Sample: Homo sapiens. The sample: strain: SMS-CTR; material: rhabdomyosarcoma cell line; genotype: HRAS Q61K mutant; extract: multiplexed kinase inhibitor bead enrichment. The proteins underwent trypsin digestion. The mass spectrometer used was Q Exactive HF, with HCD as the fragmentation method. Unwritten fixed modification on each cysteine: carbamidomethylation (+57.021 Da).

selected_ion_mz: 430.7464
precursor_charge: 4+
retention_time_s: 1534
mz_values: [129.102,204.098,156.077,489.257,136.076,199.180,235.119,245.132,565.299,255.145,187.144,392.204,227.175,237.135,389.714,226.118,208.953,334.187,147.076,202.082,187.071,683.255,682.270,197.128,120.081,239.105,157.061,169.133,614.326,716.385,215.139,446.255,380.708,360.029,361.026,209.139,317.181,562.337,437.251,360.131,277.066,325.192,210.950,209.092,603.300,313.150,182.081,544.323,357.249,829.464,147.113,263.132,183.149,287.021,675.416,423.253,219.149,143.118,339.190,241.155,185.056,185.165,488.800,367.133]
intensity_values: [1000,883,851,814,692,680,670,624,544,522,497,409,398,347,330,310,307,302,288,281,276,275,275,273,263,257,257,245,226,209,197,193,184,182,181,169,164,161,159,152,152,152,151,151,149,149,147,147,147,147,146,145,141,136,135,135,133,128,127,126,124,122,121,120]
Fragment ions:
156.077  y1
255.145  y2
392.204  y3
489.257  y4
245.132  y4++
603.300  y5
716.385  y6
829.464  y7
202.082  b2
339.190  b6++
389.714  b7++
446.255  b8++
237.135  y2-H2O
185.056  b2-NH3
313.150  b3-NH3
380.708  b7-H2O++
437.251  b8-H2O++
334.187  int. PHV
562.337  int. PIHTI
675.416  int. PIHTII
Plausible peptides: {"SNKPIHTIILNPHVH": "near certain, 99%"}
Chemical formula: C78H126N24O20
Calculated monoisotopic mass: 1718.9580 Da
Matched intensity: 34%
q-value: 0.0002
Source protein: Calcium/calmodulin-dependent protein kinase type II subunit delta (CAMK2D, Q13557)
Residues: 406-420
Organism: Homo sapiens
Neutral mass: 1718.956 Da
Specificity: one end was not made by the enzyme
Order not fixed by the main ion series: S1-N2, K3-H6